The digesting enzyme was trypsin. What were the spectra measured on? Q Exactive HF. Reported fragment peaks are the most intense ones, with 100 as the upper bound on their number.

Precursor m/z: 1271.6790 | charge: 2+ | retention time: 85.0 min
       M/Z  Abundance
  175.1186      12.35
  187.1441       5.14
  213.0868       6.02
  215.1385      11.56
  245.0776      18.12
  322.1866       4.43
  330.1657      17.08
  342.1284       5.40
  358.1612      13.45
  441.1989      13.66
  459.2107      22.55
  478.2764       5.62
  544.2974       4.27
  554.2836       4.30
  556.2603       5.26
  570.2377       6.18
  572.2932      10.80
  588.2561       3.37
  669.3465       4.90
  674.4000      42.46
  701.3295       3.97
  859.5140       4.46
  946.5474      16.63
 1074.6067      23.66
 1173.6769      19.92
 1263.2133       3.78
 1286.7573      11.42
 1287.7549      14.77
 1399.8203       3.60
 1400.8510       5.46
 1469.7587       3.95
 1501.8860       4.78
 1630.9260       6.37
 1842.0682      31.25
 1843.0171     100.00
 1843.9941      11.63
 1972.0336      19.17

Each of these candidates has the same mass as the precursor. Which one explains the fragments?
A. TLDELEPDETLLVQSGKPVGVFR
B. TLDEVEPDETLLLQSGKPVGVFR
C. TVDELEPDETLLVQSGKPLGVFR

Choose A, TLDELEPDETLLVQSGKPVGVFR. Counting the matched b and y ions gives 14 for A, 10 for B and 3 for C.

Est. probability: 99%
Fragment assignments: y6 (674.40), y10 (1074.61), b4 (459.21), y11 (1173.68), internal-DE (245.08), b3 (330.17), y9 (946.55), y12 13C (1287.75), b4-H2O (441.20), internal-LDE (358.16), y1 (175.12), b2 (215.14), y12 (1286.76), b5 (572.29), internal-PD (213.09), y4 (478.28), internal-EPD (342.13), internal-PDETL (556.26), a2 (187.14), internal-PDETLL (669.35), y8 (859.51), y2 (322.19), b5-H2O (554.28), a5 (544.30), b6 (701.33)